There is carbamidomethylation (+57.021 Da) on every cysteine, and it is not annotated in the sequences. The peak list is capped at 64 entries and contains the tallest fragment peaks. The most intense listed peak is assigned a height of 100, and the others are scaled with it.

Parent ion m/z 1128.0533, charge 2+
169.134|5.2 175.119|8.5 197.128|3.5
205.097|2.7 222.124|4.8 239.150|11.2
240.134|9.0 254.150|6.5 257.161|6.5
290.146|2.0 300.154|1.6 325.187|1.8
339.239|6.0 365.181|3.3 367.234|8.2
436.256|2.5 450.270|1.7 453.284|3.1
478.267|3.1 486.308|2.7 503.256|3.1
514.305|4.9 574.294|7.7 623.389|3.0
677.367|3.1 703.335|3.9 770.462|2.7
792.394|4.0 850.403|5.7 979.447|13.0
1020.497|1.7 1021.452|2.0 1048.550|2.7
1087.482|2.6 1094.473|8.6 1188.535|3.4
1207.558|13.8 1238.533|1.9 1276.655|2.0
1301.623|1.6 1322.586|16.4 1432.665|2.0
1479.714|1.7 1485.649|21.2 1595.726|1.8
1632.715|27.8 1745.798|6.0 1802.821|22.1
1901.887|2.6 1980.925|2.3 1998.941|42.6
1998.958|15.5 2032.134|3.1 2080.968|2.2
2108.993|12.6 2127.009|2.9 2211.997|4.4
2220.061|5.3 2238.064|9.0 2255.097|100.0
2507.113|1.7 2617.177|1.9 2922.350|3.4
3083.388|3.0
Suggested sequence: KQPVGLFYDLDEFEANVDR - secure, 99%
Molecular formula: C102H151N25O33; Theoretical neutral mass: 2254.0906 Da; Error: +0.6 ppm; Explained intensity: 81%; Protein match: Orn/DAP/Arg decarboxylase 2 N-terminal domain-containing protein (NEMVEDRAFT_v1g237274, A7SHW6); Position in protein: 32-50; Neutral mass: 2254.092 Da; Residues whose order the peaks leave open: N16-V17
Peak annotations: prec 2255.10, y17 1998.94, y13 1632.72, y15 1802.82, y12 1485.65, y11 1322.59, y10 1207.56, y8 979.45, y18-H2O 2108.99, b2-H2O 239.15, b2-NH3 240.13, y9 1094.47, y1 175.12, int. PVGL 367.23, y5 574.29, int. PVG 254.15, b2 257.16, y14 1745.80, y7 850.40, int. PV-CO 169.13, int. PVGLF 514.31, y6 703.34, int. PV 197.13, int. PVGLFY 677.37, y4 503.26, b4 453.28, b6 623.39, y18 2127.01, b7 770.46, b9 1048.55, y16 1901.89, b4-NH3 436.26, y17-H2O 1980.93, b18 2080.97, b11 1276.66, y2 290.15, int. QPV 325.19

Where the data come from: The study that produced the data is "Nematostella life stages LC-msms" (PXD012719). The sample under study is from Nematostella vectensis. Proteins were digested with trypsin. These spectra were measured on Q Exactive. Fragments with a clear isotope pattern were recalculated as singly charged ions.